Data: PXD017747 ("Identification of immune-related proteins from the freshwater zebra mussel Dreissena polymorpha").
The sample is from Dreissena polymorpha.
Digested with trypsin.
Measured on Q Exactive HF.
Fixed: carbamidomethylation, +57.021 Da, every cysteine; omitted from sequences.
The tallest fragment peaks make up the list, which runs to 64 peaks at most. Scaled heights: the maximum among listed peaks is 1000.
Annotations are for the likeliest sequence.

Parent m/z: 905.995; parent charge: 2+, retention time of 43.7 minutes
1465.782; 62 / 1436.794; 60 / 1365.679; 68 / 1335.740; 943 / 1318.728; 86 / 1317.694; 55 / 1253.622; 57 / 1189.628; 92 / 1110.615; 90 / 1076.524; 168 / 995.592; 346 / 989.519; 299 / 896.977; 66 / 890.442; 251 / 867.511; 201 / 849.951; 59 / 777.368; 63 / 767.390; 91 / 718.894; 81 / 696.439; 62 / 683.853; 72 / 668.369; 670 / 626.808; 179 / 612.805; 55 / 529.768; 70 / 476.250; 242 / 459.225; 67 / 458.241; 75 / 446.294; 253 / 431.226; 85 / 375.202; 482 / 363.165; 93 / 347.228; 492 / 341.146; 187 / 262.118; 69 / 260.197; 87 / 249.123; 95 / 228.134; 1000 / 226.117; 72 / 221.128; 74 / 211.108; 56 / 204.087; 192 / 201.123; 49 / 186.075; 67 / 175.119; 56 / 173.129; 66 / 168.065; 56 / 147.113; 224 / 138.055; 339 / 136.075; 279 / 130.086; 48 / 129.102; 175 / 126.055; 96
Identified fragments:
ion	m/z
y1	147.113
y2	260.197
y3	347.228
y4	446.294
y6	696.439
y8	867.511
y9	995.592
y10	1110.615
y12	1335.740
y12²⁺	668.369
y13	1436.794
y13²⁺	718.894
b2	228.134
b3	375.202
b4	476.250
b11²⁺	626.808
b12	1365.679
y1-H2O	129.102
y1-NH3	130.086
y12-NH3	1318.728
b2-NH3	211.108
b4-H2O	458.241
b4-NH3	459.225
b14-H2O²⁺	767.390
precursor-H2O²⁺	896.977
int. SI-CO	173.129
int. SI	201.123
int. FT-CO	221.128
int. PQ	226.117
int. FT	249.123
int. NF	262.118
int. PQD	341.146
int. NFT	363.165
Shortlist: {"INFTPQDKGNHIVSIK": 0.99}
Elemental formula: C81H131N23O24
Theoretical neutral mass: 1809.9737 Da
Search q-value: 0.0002
Protein: Filamin-A (DPMN_032751, A0A9D4RKE0)
Residues: 409-424
Species: Dreissena polymorpha
Observed mass: 1809.975 Da